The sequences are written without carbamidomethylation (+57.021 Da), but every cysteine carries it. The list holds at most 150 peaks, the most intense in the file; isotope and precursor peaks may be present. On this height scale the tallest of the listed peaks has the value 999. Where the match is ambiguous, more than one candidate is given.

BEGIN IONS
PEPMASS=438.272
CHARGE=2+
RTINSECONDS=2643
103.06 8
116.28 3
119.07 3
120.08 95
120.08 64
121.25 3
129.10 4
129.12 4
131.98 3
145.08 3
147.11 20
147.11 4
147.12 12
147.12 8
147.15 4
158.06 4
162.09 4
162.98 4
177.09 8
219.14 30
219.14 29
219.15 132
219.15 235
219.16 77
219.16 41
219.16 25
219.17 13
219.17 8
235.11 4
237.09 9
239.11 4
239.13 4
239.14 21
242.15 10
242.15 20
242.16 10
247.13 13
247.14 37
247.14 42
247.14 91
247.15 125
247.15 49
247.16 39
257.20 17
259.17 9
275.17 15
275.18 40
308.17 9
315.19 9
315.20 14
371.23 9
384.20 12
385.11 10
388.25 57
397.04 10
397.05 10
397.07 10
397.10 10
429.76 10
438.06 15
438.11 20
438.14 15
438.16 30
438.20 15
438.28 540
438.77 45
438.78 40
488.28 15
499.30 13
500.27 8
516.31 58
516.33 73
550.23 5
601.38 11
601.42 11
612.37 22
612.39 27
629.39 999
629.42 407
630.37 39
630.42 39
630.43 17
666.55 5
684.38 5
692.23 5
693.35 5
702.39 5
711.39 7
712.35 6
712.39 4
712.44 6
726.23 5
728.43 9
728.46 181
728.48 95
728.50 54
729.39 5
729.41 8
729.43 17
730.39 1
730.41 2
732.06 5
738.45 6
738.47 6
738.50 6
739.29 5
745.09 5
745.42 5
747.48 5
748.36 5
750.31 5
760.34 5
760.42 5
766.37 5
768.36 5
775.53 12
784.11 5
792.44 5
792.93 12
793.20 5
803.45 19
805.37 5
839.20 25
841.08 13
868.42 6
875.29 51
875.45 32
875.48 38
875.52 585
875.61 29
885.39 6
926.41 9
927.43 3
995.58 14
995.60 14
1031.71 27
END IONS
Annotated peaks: imm F at 120.08, y1-H2O at 129.10, y1 at 147.11, a2 at 219.15, internal-LQ at 242.15, b2 at 247.14, y2 at 275.17, y5^2 at 315.20, y3-NH3 at 371.23, y3 at 388.25, precursor-NH3^2 at 429.76, b4 at 488.28, y4 at 516.31, b5 at 601.38, y5-NH3 at 612.37, y5 at 629.39, y6 at 728.46, b6 at 729.43, precursor at 875.52
Proposed peptides: {"FVLQLQK": 0.99}
Modifications: none | Elemental formula: C42H70N10O10 | Calculated mass: 874.5276 Da | Intensity explained: 45% | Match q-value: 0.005 | Precursor neutral mass: 874.529 Da | Order not shown by the fragments: none

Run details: The sample was obtained from Gossypium hirsutum. The proteins had been digested by trypsin. MS/MS acquired on TripleTOF 6600.